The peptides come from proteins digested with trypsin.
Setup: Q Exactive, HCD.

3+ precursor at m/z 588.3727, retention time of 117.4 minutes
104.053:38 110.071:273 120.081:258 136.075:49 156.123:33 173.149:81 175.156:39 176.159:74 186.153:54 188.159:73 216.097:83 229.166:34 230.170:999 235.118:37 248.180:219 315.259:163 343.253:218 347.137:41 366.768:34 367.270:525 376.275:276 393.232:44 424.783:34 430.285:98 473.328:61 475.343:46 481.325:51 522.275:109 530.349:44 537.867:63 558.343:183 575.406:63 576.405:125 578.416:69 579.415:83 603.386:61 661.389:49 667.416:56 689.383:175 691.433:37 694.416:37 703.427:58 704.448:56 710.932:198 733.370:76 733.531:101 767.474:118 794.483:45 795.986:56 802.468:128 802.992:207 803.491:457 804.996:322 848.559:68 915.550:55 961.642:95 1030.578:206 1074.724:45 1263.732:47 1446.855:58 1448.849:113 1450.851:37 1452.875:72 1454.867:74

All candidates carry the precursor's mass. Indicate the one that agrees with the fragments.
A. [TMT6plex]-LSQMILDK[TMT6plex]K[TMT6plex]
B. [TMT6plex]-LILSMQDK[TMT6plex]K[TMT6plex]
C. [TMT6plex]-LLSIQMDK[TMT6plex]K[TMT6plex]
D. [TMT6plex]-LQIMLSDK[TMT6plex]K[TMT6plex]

A = [TMT6plex]-LSQMILDK[TMT6plex]K[TMT6plex].

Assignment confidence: confident
Fragment ions: 104.053 [Imm-M], 230.170 [tag ion], 315.259 [a1], 343.253 [b1], 347.137 [internal SQM], 367.270 [y2(2+)], 376.275 [y1], 424.783 [y3(2+)], 430.285 [b2], 481.325 [y4(2+)], 530.349 [a3], 537.867 [y5(2+)], 558.343 [b3], 603.386 [y6(2+)], 661.389 [a4], 667.416 [y7(2+)], 689.383 [b4], 694.416 [b8(2+)], 710.932 [y8(2+)], 733.531 [y2], 802.468 [b5], 848.559 [y3], 915.550 [b6], 961.642 [y4], 1030.578 [b7], 1074.724 [y5]